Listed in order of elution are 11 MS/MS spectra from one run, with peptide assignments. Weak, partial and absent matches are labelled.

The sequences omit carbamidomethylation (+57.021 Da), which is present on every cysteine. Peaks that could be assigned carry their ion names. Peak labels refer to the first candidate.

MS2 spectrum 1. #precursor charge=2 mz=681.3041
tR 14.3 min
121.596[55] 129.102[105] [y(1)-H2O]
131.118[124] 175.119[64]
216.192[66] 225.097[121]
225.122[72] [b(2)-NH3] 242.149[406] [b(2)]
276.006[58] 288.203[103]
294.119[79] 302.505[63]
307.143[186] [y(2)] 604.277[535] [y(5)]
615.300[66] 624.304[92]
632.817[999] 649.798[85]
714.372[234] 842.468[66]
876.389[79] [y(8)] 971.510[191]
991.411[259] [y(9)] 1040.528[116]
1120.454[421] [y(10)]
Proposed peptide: LQEDGSQPAECK (90%)

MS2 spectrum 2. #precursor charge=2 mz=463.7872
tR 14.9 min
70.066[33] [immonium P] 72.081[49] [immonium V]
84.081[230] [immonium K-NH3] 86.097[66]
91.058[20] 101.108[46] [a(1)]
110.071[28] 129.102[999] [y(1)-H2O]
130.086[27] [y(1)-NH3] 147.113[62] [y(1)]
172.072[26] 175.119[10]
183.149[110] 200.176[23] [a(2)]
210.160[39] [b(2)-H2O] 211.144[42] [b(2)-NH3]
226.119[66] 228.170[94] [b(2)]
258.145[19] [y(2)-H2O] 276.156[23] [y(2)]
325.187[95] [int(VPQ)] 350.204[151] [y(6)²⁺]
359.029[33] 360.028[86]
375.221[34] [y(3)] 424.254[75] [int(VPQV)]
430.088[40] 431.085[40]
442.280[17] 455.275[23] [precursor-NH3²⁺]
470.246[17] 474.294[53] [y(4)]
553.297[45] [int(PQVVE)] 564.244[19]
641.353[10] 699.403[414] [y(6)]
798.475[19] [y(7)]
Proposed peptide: KVPQVVEK (99%)

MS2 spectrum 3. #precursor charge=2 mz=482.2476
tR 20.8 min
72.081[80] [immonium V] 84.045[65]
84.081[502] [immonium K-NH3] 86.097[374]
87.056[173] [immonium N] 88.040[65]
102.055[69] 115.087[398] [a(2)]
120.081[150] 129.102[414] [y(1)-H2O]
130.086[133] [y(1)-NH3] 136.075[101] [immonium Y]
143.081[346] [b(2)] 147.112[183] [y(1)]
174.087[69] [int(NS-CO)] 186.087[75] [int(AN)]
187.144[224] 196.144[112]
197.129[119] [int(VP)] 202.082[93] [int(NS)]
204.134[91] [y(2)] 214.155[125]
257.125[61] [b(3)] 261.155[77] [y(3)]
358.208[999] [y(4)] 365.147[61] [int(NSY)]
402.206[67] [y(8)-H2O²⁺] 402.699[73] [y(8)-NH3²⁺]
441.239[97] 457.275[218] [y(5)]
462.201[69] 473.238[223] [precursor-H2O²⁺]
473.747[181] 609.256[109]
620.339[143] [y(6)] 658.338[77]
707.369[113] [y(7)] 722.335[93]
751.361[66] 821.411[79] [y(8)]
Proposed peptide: AANSYVPGGK (99%)

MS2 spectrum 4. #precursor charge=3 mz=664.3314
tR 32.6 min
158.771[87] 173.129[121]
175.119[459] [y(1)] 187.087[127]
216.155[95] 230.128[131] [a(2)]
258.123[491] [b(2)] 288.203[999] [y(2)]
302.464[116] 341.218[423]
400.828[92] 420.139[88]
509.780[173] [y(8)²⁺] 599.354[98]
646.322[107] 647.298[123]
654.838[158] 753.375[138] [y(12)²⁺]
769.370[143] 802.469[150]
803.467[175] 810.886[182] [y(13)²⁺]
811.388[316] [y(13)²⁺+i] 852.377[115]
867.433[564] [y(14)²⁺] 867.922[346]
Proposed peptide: AWIDDEKDQRPHPDIR (90%)

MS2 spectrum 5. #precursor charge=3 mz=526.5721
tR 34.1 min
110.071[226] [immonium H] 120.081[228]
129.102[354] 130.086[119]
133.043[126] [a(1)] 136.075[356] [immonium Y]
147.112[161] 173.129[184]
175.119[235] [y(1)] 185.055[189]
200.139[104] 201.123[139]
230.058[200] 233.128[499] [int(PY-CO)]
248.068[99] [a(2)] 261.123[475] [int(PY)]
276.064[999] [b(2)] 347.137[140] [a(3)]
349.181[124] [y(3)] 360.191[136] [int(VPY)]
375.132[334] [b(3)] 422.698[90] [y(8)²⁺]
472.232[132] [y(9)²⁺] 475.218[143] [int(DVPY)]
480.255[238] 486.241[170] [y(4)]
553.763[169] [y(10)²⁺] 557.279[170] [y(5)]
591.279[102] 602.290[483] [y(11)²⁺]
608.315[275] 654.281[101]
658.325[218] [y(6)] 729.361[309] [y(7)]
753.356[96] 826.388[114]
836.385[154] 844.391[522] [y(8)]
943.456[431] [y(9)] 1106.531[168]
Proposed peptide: CDVPYVDATAHSSR (99%)

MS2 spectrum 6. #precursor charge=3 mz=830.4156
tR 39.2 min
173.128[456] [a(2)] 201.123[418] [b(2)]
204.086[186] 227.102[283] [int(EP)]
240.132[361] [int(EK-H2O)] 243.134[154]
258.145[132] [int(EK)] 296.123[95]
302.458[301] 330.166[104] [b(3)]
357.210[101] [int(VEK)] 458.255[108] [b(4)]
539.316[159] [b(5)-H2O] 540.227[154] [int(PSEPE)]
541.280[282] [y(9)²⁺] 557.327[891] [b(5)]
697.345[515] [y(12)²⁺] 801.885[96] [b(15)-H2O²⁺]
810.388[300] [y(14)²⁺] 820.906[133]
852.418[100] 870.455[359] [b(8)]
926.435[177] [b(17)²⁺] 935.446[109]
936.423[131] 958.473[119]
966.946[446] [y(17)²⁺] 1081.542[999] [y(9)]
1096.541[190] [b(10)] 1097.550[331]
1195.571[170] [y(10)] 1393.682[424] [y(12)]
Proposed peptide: TVEKVPSEPEPTNPDACHLQIK (90%)

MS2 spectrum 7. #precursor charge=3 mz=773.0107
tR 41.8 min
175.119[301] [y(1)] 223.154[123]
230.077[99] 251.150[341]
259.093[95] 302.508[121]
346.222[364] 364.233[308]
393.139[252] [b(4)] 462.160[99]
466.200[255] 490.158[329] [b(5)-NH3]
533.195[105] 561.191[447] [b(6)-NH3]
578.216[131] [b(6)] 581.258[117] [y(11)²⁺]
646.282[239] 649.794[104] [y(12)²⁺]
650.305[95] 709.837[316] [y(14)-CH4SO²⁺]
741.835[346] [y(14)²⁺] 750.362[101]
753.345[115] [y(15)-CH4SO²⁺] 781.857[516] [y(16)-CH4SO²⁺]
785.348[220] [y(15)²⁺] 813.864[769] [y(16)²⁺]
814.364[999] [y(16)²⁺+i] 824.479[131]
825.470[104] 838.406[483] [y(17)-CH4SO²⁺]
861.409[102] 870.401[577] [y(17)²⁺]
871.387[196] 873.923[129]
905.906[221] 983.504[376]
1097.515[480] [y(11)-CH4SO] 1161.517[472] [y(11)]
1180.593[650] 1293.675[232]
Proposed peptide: GGYDNALGSPSHPGM[+15.9949]M[+15.9949]GGPMPVR (40%); alternatively GGYDNALGSPSHPGMM[+15.9949]GGPM[+15.9949]PVR (25%); alternatively GGYDNALGSPSHPGM[+15.9949]MGGPM[+15.9949]PVR (25%)
Same sequence; the site is what is uncertain.

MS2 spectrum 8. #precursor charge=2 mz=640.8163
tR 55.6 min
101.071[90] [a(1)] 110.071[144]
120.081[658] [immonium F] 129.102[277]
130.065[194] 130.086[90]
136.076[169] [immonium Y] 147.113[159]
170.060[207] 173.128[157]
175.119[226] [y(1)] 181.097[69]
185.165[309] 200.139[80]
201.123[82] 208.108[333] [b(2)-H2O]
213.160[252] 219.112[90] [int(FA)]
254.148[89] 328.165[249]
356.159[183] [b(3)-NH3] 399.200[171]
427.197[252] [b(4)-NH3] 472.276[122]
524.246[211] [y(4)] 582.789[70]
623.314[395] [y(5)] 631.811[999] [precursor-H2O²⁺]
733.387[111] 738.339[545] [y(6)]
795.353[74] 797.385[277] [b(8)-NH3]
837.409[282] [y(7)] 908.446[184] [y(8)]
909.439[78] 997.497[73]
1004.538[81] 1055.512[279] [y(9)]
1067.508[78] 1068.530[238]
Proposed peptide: QPFAVDVGYER (99%)

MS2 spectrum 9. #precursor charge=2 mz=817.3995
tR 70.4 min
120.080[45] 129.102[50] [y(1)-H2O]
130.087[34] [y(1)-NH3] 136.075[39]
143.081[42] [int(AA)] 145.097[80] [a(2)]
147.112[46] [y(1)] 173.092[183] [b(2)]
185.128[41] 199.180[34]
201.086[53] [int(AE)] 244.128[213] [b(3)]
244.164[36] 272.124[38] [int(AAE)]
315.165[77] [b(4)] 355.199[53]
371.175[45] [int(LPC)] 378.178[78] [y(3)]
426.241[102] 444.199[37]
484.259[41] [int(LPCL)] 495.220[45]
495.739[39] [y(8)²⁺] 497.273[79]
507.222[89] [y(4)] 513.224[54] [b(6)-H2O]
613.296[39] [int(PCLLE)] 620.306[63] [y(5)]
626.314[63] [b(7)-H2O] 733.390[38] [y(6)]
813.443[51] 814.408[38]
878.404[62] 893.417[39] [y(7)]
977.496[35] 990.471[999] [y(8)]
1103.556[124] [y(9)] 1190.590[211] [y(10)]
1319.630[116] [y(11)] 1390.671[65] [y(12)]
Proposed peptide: TAAAESLPCLLECAK (99%)

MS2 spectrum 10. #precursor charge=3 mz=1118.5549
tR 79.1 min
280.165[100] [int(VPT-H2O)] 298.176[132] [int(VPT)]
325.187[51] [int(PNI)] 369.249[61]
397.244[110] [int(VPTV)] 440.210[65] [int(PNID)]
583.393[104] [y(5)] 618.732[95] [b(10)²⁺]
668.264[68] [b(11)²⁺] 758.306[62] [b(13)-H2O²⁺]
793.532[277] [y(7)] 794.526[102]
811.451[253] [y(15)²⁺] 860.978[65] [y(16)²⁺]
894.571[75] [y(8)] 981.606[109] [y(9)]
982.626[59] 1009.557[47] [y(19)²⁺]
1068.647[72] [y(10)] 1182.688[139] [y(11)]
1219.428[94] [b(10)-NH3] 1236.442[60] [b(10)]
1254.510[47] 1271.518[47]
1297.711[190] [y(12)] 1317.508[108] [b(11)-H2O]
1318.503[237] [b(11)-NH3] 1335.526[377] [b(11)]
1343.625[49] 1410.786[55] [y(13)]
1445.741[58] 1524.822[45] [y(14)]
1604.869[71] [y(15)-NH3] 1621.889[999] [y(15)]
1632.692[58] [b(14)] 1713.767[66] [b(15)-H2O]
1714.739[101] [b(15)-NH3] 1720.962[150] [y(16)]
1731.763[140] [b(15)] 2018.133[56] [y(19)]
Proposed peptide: QHEQSYM[+15.9949]SNDVPTVVPNIDNSSTPLPVVLR as its M+1 isotope (90%)

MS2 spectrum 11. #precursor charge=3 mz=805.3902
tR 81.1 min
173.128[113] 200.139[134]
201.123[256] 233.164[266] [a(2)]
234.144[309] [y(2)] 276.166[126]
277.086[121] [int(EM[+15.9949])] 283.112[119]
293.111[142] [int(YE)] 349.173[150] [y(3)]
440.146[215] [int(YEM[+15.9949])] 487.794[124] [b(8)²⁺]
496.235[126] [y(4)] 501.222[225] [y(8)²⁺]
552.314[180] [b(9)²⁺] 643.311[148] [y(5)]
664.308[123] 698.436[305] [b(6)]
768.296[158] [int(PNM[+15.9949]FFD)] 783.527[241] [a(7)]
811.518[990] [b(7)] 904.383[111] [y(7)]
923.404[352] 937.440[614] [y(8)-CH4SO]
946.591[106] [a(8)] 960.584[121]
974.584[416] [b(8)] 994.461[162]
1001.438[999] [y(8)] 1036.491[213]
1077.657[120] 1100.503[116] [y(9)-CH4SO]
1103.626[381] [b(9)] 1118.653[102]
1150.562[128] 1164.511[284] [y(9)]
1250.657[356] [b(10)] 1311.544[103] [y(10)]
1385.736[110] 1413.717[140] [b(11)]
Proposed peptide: FIRLPAIYEM[+15.9949]YPNM[+15.9949]FFDSK (99%)

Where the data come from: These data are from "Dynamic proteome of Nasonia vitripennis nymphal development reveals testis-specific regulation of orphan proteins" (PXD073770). Taxonomy: Nasonia vitripennis. Peptides were produced with trypsin as the protease. The instrument used was Q Exactive HF.